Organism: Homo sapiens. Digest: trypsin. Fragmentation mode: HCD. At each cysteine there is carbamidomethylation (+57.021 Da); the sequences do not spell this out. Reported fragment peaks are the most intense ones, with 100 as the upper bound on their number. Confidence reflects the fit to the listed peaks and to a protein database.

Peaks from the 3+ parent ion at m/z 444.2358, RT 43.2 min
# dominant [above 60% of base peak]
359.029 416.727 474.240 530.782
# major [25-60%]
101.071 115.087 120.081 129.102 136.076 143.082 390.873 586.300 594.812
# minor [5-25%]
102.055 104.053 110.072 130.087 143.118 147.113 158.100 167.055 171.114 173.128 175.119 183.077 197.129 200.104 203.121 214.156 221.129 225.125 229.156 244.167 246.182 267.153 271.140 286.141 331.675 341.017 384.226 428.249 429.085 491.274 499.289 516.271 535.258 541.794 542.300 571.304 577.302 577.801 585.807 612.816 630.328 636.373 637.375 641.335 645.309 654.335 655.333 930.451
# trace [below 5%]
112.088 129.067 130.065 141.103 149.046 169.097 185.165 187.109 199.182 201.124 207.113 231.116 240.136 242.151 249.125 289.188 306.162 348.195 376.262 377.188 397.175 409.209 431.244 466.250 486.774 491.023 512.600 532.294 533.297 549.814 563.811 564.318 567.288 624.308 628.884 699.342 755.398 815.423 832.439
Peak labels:
m/z 416.727: y7 2+
m/z 530.782: y9 2+
m/z 474.240: y8 2+
m/z 586.300: y10-NH3 2+
m/z 115.087: a2
m/z 101.071: Imm-Q
m/z 594.812: y10 2+
m/z 143.082: b2
m/z 143.118: int(GL-CO)
m/z 267.153: y4 2+
m/z 175.119: y1
m/z 630.328: y11 2+
m/z 271.140: b3
m/z 645.309: y5-NH3
m/z 200.104: int(AQ)
m/z 516.271: y4-NH3
m/z 585.807: y10-H2O 2+
m/z 102.055: Imm-E
m/z 104.053: Imm-M
m/z 384.226: b4
m/z 930.451: y8-NH3
m/z 171.114: int(GL)
m/z 286.141: int(LDG)
m/z 214.156: int(QL-CO)
m/z 331.675: y5 2+
m/z 533.297: y4
m/z 242.151: int(QL)
m/z 815.423: y7-NH3
m/z 112.088: Imm-R-NH3
m/z 306.162: y2
m/z 832.439: y7
Possible peptides:
1. AAQLDGLEARMR | very high, 99%
Monoisotopic mass: 1329.6823 Da
Matched intensity: 51%
Protein: Laminin subunit beta-2 (LAMB2, P55268)
Neutral mass: 1329.686 Da